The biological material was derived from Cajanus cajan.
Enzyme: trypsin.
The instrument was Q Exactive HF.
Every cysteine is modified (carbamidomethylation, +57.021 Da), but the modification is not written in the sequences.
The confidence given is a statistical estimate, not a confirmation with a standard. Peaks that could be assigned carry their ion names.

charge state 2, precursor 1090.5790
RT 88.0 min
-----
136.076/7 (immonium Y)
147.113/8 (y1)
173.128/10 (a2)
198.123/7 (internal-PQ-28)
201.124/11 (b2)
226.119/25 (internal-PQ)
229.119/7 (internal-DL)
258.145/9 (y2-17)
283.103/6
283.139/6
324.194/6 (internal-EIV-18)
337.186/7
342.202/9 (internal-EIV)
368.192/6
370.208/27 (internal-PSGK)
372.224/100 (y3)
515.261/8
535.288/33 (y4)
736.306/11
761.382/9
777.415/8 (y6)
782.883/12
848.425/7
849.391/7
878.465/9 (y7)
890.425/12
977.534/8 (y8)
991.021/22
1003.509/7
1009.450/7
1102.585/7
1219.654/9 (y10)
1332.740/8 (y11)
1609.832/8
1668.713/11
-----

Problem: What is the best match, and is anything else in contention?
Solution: SLPSGKYDLEIVTEIYPQK, secure